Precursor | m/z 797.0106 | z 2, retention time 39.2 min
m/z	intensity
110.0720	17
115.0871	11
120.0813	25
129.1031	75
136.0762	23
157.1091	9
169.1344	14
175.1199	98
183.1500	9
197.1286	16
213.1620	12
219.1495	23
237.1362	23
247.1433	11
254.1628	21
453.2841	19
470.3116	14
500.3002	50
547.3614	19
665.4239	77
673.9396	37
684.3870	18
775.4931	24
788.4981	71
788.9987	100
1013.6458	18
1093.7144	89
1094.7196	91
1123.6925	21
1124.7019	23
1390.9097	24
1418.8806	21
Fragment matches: 120.0813 [imm F], 157.1091 [y1-H2O], 169.1344 [int. PV-CO], 175.1199 [y1], 197.1286 [int. PV], 219.1495 [a2], 247.1433 [b2], 254.1628 [int. PR], 453.2841 [y4-NH3], 470.3116 [y4], 500.3002 [b4], 547.3614 [y10++], 665.4239 [y12-NH3++], 673.9396 [y12++], 788.4981 [parent-NH3++], 788.9987 [parent-NH3++ M+1], 1093.7144 [y10], 1094.7196 [y10 M+1], 1123.6925 [b10], 1124.7019 [b10 M+1], 1418.8806 [b13]
Likeliest peptide: VFPRPIATLKPVVR
Confidence: high
Next best: n/a
Modified residues: none
Chemical formula: C76H129N21O16
Calculated monoisotopic mass: 1591.9926 Da
Precursor mass error: +8.8 ppm
Intensity explained: 77%
Bond coverage: 4 of 13
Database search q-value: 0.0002
Species: Dictyostelium discoideum
Observed mass: 1592.007 Da
Order not shown by the fragments: V1-F2, P3-R4, P5-K10, P11-V13

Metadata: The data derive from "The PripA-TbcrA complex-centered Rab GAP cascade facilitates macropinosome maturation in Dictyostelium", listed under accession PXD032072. Organism: Dictyostelium discoideum. The study identifies the PripA-TbcrA complex acting as a Rab GAP cascade during macropinosome maturation in Dictyostelium. Proteins bound to PripA-GFP were pulled down with anti-GFP beads, separated by SDS-PAGE, and each lane was cut into three slices for LC-MS/MS. Anti-GFP immunoprecipitation from cell lysates, SDS-PAGE, lane cut into three slices, in-gel trypsin digestion; Easy-nLC1000 C18 120 min gradient, Q Exactive top-15 DDA HCD. The enzyme used for digestion was trypsin. MS2 spectra: HCD, acquired on Q Exactive.